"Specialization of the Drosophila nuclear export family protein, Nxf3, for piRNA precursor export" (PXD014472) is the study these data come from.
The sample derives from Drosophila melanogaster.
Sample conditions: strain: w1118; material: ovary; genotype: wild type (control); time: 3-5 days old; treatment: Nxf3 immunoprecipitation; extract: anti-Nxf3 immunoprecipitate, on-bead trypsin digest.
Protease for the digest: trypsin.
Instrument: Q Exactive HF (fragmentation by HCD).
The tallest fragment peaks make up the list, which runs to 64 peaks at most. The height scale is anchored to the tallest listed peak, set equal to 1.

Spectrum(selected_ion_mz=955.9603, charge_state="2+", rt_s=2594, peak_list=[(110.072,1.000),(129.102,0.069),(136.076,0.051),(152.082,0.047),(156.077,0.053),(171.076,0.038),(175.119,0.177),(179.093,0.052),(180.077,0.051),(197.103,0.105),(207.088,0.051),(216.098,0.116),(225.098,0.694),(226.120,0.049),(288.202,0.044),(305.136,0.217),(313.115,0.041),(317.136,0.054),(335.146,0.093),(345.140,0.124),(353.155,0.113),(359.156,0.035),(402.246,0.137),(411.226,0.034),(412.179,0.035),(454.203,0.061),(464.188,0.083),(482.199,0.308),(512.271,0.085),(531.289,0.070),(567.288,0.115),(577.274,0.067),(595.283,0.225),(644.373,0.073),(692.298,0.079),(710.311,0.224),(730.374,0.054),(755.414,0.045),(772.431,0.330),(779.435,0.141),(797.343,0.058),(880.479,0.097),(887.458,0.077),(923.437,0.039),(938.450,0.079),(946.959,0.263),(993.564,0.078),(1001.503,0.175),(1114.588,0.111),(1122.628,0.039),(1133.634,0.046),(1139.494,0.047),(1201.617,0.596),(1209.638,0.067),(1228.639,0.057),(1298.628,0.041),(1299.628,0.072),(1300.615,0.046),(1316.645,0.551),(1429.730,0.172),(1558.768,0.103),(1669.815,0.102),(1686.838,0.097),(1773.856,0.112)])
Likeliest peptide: HSQELN[Deamidated]SINDQLENLR
P(correct): 0.99
Modifications: deamidation on N6 | Chemical formula: C78H127N25O31 | Precursor mass error: -3.6 ppm | Intensity explained: 80% | Bonds covered: 15 of 15 | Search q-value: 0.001 | Order taken from the database: none
Annotated peaks:
m/z 110.07: H immonium
m/z 175.12: y1
m/z 197.10: a2
m/z 207.09: b2-H2O
m/z 216.10: SQ internal
m/z 225.10: b2
m/z 288.20: y2
m/z 335.15: b3-H2O
m/z 345.14: SQE internal
m/z 353.16: b3
m/z 402.25: y3
m/z 454.20: a4
m/z 464.19: b4-H2O
m/z 482.20: b4
m/z 531.29: y4
m/z 567.29: a5
m/z 577.27: b5-H2O
m/z 595.28: b5
m/z 644.37: y5
m/z 692.30: b6-H2O
m/z 710.31: b6
m/z 772.43: y6
m/z 797.34: b7
m/z 887.46: y7
m/z 946.96: parent-H2O^2+
m/z 1001.50: y8
m/z 1114.59: y9
m/z 1139.49: b10
m/z 1201.62: y10
m/z 1298.63: y11-H2O
m/z 1299.63: y11-NH3
m/z 1316.65: y11
m/z 1429.73: y12
m/z 1558.77: y13
m/z 1669.82: y14-NH3
m/z 1686.84: y14
m/z 1773.86: y15